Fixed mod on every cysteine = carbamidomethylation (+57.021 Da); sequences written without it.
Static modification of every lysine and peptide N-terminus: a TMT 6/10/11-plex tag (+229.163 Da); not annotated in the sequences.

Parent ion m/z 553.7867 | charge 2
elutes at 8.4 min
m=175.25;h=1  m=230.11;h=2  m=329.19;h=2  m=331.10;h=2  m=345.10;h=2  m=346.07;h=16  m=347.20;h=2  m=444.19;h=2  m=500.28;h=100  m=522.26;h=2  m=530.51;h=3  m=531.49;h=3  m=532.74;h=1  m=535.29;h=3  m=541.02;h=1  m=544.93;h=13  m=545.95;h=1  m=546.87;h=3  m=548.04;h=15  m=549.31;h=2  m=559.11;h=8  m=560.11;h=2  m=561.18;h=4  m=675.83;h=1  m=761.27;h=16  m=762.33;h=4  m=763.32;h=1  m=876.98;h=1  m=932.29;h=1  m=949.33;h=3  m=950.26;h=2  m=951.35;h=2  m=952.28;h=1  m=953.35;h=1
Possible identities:
1) TLDSDNGR | 0.98
PTMs: only the fixed ones
Molecular formula: C41[13C]4H76N13[15N]O18
Calculated monoisotopic mass: 1105.5567 Da
Neutral mass: 1105.559 Da
Labelled peaks:
mz,ion
346.07,y3+
444.19,b2+
544.93,precursor-H2O++
548.04,y5+
559.11,b3+
560.11,b3+ isotope
761.27,b5+
762.33,b5+ isotope

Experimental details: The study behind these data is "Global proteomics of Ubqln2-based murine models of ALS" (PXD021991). Species listed for the study: Homo sapiens and Mus musculus. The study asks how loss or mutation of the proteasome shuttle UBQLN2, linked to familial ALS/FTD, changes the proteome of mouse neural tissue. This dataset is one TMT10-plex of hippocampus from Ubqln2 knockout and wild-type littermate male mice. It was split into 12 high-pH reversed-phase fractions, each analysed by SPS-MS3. Digestion was done with trypsin. MS2 fragmentation method: CID. Low-resolution MS/MS; allow 0.5 m/z on fragment masses.